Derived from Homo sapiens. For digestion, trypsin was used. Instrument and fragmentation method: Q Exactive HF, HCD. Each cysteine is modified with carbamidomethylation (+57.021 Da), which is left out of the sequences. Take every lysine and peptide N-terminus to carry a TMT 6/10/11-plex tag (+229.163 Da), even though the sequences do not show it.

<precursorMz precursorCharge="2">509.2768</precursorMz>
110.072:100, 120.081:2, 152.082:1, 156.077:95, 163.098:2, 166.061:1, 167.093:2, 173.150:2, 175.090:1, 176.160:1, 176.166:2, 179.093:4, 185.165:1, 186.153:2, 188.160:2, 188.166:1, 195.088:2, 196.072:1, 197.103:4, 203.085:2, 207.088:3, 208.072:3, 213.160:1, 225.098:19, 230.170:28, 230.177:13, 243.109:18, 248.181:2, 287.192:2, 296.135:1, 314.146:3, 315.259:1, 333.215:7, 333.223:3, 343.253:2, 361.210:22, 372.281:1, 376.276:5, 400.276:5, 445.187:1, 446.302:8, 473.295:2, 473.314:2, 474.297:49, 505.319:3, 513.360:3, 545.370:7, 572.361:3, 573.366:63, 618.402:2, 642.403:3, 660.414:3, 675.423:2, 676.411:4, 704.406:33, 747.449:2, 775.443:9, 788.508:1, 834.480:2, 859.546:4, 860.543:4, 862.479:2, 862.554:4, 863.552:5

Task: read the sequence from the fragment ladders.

Given a precursor m/z of 509.2768 and a charge of 2+, the neutral mass equals 1016.539 Da.

y series read C-terminus first; origin at water plus a proton (19.018):
y1 156.077: +137.059 = H
y2 243.109: +87.032 = S
y3 314.146: +71.037 = A
y4 445.187: +131.041 = M
Last y ion to MH+: 572.36 = an unresolved gap

Start at 1.007 (a proton) and follow the b series from the N-terminus:
b1 361.210: +360.203 = M with the terminal +229.16
b2 474.297: +113.087 = L/I
b3 573.366: +99.069 = V
b4 704.406: +131.040 = M
b5 775.443: +71.037 = A
b6 862.479: +87.036 = S
What is left from the last b ion to MH+ less water: 137.06 = H

Match: MIVMASH, calculated mass 1016.535 Da. Telling L from I takes more than these masses.

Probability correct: 98%
Fragment ions: 110.072 imm H | 156.077 y1 | 175.090 int MA-CO | 185.165 int IV-CO | 203.085 int MA | 213.160 int IV | 225.098 y2-H2O | 230.170 tag ion | 243.109 y2 | 296.135 y3-H2O | 314.146 y3 | 333.215 a1 | 361.210 b1 | 445.187 y4 | 446.302 a2 | 474.297 b2 | 545.370 a3 | 573.366 b3 | 676.411 a4 | 704.406 b4 | 747.449 a5 | 775.443 b5 | 834.480 a6 | 862.479 b6